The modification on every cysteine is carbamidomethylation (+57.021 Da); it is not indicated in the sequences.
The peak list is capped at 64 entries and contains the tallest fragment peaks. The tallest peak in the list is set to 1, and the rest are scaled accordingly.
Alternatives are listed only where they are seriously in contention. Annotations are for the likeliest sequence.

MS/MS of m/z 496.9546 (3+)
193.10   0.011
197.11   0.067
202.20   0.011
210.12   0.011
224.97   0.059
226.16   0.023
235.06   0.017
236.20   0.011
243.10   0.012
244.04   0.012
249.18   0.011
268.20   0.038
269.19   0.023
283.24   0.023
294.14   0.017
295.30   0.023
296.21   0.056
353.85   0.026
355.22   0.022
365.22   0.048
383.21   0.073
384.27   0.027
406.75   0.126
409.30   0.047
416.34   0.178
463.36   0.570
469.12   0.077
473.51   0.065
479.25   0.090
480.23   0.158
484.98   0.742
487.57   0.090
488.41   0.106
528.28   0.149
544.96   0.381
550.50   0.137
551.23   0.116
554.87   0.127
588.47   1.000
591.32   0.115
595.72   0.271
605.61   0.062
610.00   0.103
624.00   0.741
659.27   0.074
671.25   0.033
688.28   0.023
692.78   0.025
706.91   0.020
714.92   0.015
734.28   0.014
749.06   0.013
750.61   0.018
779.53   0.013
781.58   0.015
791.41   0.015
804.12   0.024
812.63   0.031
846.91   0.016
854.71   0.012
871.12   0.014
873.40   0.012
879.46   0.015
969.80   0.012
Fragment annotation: 812.63 = y7 | 406.75 = y7(2+) | 463.36 = y8(2+) | 544.96 = y9(2+) | 588.47 = y10(2+) | 624.00 = y11(2+) | 416.34 = y11(3+) | 296.21 = b3-18 | 383.21 = b4-18 | 659.27 = b6-18 | 384.27 = b4-18 iso1
Top hit: ELASYLPKPMVIK
Estimated probability: 0.99
Modifications: none | Elemental formula: C70H117N15O18S | Theoretical neutral mass: 1487.8422 Da | Precursor error: -0.1 ppm | Cleavages seen: 5 of 12 | From protein: Probable glycine dehydrogenase (decarboxylating) subunit 2 (gcvPB, A6QH79) | Species: Staphylococcus aureus | Precursor neutral mass: 1487.842 Da | Order taken from the database: E1-L2, P7-K13

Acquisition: organism=Staphylococcus aureus subsp. aureus str. Newman. Conditions of this sample: strain: Newman; material: cells; medium: chemically defined medium without methionine; treatment: methionine addition after methionine deprivation; dose: 10 mM methionine. Proteins were cut into peptides with trypsin. Fragment m/z values are accurate only to about 0.5.